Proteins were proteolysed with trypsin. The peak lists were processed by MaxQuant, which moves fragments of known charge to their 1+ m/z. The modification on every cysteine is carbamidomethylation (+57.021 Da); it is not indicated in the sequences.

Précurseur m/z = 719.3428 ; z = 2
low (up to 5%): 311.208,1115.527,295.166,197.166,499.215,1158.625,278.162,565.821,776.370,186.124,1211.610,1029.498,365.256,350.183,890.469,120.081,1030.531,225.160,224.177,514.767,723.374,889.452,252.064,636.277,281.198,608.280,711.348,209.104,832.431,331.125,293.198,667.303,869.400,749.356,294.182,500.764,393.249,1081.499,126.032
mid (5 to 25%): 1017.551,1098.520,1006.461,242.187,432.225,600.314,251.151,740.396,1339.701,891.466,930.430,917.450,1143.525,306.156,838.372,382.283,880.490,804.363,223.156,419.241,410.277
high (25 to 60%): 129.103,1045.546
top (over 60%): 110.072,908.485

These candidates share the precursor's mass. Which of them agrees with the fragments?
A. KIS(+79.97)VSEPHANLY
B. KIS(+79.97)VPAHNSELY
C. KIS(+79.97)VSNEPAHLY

C.

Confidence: almost certain, 99%
Fragment assignments:
imm. H 110.072
internal AH 209.104
internal HL-CO 223.156
b2-H2O 224.177
b2-NH3 225.160
b2 242.187
internal HL 251.151
y2 295.166
internal PAH 306.156
b3-H3PO4 311.208
internal SNE 331.125
b4-H3PO4 410.277
internal PAHL 419.241
y3 432.225
y5 600.314
y6-H2O 711.348
b7-H3PO4 740.396
b7 838.372
b9-H3PO4 908.485
y8 930.430
b9 1006.461
y9 1029.498
b10-H3PO4 1045.546
y10-H3PO4 1098.520
a10 1115.527
b10 1143.525
b11-H3PO4 1158.625
y11-H3PO4 1211.610